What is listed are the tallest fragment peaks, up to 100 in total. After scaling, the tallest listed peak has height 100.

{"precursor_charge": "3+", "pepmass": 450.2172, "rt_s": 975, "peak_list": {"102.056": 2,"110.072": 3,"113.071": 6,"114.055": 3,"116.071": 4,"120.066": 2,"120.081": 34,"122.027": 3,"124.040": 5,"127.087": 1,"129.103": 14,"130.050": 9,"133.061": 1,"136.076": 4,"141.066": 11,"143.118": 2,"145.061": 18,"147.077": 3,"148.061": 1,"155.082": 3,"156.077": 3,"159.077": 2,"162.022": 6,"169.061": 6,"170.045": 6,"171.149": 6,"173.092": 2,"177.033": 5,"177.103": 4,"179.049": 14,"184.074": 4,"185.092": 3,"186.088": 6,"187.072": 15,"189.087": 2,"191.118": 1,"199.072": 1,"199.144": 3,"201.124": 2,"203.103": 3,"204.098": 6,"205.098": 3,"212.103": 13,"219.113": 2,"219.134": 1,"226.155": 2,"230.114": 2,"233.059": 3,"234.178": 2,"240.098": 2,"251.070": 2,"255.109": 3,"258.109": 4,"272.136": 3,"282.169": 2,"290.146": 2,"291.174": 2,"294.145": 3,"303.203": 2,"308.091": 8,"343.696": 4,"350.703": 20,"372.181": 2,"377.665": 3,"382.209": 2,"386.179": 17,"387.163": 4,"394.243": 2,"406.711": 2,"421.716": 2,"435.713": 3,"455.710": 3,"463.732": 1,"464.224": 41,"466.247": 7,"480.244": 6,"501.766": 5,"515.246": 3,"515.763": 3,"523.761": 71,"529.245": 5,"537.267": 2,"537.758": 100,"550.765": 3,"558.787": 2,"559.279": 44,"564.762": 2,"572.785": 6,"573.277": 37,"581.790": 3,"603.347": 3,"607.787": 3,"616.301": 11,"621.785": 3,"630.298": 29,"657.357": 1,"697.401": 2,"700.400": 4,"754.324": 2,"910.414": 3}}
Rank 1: DRDNNRVGFANA
Confidence: 99%
Cleavages seen: 8 of 11; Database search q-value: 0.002
Annotated peaks: 120.081 = F immonium, 177.103 = internal GF-CO, 186.088 = y2-H2O, 187.072 = y2-NH3, 191.118 = internal FA-CO, 204.098 = y2, 205.098 = internal GF, 219.113 = internal FA, 255.109 = b2-NH3, 258.109 = y3-NH3, 272.136 = b2, 377.665 = b6-NH3²⁺, 386.179 = b6²⁺, 387.163 = b3, 435.713 = b7²⁺, 455.710 = b8-NH3²⁺, 464.224 = b8²⁺, 529.245 = b9-NH3²⁺, 537.758 = b9²⁺, 564.762 = b10-NH3²⁺, 573.277 = b10²⁺, 621.785 = b11-NH3²⁺, 630.298 = b11²⁺, 754.324 = b6-NH3, 910.414 = b8-NH3

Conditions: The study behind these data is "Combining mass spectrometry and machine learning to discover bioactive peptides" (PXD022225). The specimen is from Mus musculus. No enzymatic digestion preceded the measurement of these peptides. These are HCD spectra.